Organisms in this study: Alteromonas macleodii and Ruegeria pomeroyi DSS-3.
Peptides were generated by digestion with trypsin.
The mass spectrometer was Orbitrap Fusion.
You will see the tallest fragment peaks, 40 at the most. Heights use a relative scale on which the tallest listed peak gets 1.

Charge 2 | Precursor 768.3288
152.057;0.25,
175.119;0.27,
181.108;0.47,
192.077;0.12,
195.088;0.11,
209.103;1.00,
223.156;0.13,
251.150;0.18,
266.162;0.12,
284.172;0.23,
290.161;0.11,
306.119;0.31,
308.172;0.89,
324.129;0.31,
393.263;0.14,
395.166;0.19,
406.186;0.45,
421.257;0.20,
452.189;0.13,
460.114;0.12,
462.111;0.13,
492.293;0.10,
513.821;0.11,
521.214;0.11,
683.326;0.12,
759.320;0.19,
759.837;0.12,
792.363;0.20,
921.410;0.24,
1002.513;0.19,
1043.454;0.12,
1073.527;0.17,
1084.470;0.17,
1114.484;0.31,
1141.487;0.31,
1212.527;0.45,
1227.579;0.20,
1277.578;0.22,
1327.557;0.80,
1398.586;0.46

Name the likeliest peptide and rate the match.
HADAGYETAVDC[+57.0215]AR (confidence 99%)

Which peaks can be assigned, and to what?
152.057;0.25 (none),
175.119;0.27 (y1),
181.108;0.47 (a2),
192.077;0.12 (none),
195.088;0.11 (none),
209.103;1.00 (b2),
223.156;0.13 (none),
251.150;0.18 (none),
266.162;0.12 (none),
284.172;0.23 (none),
290.161;0.11 (none),
306.119;0.31 (b3-H2O),
308.172;0.89 (none),
324.129;0.31 (b3),
393.263;0.14 (none),
395.166;0.19 (b4),
406.186;0.45 (y3),
421.257;0.20 (none),
452.189;0.13 (b5),
460.114;0.12 (none),
462.111;0.13 (none),
492.293;0.10 (none),
513.821;0.11 (none),
521.214;0.11 (y4),
683.326;0.12 (none),
759.320;0.19 (precursor-H2O²⁺),
759.837;0.12 (none),
792.363;0.20 (y7),
921.410;0.24 (y8),
1002.513;0.19 (none),
1043.454;0.12 (none),
1073.527;0.17 (none),
1084.470;0.17 (y9),
1114.484;0.31 (none),
1141.487;0.31 (y10),
1212.527;0.45 (y11),
1227.579;0.20 (none),
1277.578;0.22 (none),
1327.557;0.80 (y12),
1398.586;0.46 (y13)
Likely co-fragmented peptide: LGHLANEENSWHK, charge 2, m/z 767.87; its peaks: 284.172: y2 | 308.172: b3 | 421.257: b4 | 492.293: b5 | 1043.454: y8 | 1114.484: y9 | 1227.579: y10